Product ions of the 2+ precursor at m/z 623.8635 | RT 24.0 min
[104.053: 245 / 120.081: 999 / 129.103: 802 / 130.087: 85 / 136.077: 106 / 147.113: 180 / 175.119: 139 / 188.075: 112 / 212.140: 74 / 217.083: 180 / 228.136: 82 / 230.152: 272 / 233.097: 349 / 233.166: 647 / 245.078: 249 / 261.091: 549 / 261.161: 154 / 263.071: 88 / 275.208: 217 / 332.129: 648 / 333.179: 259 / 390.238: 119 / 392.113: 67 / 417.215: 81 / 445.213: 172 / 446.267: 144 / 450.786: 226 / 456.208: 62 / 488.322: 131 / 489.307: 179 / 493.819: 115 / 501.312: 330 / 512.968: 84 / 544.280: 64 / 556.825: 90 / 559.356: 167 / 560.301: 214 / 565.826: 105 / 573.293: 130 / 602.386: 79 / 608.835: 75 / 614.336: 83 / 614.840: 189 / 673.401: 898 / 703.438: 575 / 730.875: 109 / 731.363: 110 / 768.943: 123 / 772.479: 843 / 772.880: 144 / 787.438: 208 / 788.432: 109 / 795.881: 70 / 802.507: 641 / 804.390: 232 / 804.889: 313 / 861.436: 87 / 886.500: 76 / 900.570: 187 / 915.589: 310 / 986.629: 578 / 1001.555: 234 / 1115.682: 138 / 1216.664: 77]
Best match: MEALVTIVDKK
How sure: 99%
Chemical formula: C55H99N13O17S
Theoretical neutral mass: 1245.7003 Da
Precursor error: +9.8 ppm
Bonds covered: 10 of 10
Protein match: 2-hydroxyglutaryl-CoA dehydratase (Component A) related protein (MMP0608, Q6LZL6)
Residues: 126-136
Species: Methanococcus maripaludis
Stretches of unproven order: none
Annotation:
104.053 → immonium M
129.103 → y1-H2O
130.087 → y1-NH3
147.113 → y1
233.097 → a2
261.091 → b2
275.208 → y2
332.129 → b3
390.238 → y3
417.215 → a4
445.213 → b4
489.307 → y4
493.819 → y9(2+)
544.280 → b5
602.386 → y5
703.438 → y6
802.507 → y7
915.589 → y8
986.629 → y9
1115.682 → y10
Looks chimeric with: FLM[+15.9949]DESKDVNINIGEK, 3+, precursor 623.31. Ions: b2 261.161, y3 333.179, y7 787.438, y8 886.500, y11 1216.664

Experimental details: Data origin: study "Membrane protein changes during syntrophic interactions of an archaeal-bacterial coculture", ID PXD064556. The study's record names Nitratidesulfovibrio vulgaris str. Hildenborough and Methanococcus maripaludis S2. The sample: material: whole cells; medium: CCMA medium, anaerobic, 37 °C; time: stationary phase. Digestion was done with trypsin. The fragmentation method was HCD, and the measurements were made on Orbitrap Exploris 480.